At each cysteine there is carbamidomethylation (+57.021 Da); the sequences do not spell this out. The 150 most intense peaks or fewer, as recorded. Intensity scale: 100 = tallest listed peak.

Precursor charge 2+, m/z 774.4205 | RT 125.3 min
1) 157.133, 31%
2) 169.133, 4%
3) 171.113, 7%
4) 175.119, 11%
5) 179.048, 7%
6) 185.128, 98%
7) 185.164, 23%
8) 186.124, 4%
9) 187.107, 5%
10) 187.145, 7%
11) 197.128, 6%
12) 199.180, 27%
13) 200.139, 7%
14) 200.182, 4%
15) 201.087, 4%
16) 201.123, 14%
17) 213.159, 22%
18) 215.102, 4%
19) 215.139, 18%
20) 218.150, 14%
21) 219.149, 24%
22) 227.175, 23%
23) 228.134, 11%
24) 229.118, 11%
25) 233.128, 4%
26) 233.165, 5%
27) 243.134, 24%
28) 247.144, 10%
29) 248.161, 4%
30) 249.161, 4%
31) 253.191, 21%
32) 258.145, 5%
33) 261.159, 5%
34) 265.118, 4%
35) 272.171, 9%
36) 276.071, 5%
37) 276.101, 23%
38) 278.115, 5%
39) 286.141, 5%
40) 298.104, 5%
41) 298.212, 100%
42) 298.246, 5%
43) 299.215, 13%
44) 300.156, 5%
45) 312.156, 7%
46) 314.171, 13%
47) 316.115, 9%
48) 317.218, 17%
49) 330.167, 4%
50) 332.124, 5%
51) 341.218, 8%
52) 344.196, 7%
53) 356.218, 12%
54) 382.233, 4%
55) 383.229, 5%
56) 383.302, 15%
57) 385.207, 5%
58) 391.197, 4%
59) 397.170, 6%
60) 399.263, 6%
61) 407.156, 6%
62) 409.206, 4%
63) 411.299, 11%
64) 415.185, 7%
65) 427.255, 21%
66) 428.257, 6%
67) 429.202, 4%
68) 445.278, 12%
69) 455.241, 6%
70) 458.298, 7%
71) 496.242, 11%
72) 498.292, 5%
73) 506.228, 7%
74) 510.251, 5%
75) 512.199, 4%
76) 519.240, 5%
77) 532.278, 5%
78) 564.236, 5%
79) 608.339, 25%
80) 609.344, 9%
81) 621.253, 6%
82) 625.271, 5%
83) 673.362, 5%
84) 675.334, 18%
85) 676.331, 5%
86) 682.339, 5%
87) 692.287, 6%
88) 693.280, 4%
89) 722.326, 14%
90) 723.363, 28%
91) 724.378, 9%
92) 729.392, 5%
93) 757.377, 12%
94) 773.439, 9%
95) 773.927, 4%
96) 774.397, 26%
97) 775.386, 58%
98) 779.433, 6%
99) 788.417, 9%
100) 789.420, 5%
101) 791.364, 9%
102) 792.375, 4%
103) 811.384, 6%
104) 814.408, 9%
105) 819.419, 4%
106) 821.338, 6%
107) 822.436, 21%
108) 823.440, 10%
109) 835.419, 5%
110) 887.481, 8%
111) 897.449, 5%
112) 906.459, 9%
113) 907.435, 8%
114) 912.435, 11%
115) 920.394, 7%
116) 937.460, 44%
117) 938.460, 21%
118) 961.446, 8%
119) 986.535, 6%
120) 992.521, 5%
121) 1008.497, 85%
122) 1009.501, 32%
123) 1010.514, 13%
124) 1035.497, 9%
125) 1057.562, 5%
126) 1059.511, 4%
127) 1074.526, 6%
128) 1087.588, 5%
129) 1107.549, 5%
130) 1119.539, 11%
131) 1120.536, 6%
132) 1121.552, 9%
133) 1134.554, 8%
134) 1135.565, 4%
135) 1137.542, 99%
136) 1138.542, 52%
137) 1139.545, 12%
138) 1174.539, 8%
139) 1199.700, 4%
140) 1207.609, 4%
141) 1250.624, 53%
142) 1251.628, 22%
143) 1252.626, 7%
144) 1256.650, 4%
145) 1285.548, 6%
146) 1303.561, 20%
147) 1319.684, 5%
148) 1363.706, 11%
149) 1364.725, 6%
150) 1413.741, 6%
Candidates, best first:
1. LALLEADVDYQVAK (99%)
Elemental formula: C70H114N16O23; Mass error: +1.4 ppm; Matched intensity: 58%; Protein match: Signal recognition particle protein (ffh, O67615); Organism: Aquifex aeolicus; Neutral mass: 1546.826 Da
Labelled peaks: a2 (157.133); int VA (171.113); b2 (185.128); int DV-CO (187.107); int LL-CO (199.180); y2-H2O (200.139); int LL-CO iso1 (200.182); int EA (201.087); y2-NH3 (201.123); int DV (215.102); int LE-CO (215.139); y2 (218.150); int LL (227.175); int QV (228.134); int LE (243.134); int ADV (286.141); int EAD-H2O (298.104); b3 (298.212); b3 iso1 (299.215); int LEA (314.171); int EAD (316.115); y3 (317.218); int LLE (356.218); a4 (383.302); int YQV (391.197); int DYQ (407.156); b4 (411.299); int EADV (415.185); int ALLE (427.255); int ALLE iso1 (428.257); y4 (445.278); y9-NH3++ (496.242); int VDYQ (506.228); y5 (608.339); y5 iso1 (609.344); y6 (723.363); y7 (822.436); y7 iso1 (823.440); y8 (937.460); y8 iso1 (938.460); y9 (1008.497); y9 iso1 (1009.501); y10-H2O (1119.539); y10-H2O iso1 (1120.536); y10 (1137.542); y10 iso1 (1138.542); y10 iso2 (1139.545); y11 (1250.624); y11 iso1 (1251.628); y11 iso2 (1252.626); y12 (1363.706)

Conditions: Source species: Aquifex aeolicus. Sample conditions: strain: VF5; material: cells; medium: SME mineral medium with thiosulfate under H2/CO2; time: late exponential phase; extract: total protein extract (5% SDS), S-Trap digestion. Enzymatic digestion was performed using trypsin. Spectra were acquired by HCD fragmentation; the instrument was Q Exactive.